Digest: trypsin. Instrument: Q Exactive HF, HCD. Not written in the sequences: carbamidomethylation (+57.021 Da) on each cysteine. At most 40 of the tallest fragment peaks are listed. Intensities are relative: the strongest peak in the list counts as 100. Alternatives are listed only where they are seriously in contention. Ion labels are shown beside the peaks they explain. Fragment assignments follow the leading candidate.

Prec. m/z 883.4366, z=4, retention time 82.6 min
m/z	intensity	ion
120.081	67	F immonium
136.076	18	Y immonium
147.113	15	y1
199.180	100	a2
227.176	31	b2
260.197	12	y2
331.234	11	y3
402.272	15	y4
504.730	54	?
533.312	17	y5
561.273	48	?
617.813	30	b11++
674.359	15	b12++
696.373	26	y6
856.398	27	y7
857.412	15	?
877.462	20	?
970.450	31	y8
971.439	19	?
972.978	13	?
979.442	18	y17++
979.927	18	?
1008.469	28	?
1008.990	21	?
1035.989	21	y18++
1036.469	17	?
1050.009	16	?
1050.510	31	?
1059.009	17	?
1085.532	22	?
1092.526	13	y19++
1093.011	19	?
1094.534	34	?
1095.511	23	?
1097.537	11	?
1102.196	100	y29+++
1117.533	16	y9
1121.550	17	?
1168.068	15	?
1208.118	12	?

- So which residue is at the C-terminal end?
  Residue: lysine (K).

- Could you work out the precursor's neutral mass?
  Evaluating 4 × (m/z − 1.00728) gives 3529.717 Da.

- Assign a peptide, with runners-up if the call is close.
  LIPPFHQASNELLLMVDHDATAFNCYMAALK - 99%

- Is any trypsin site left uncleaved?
  Zero.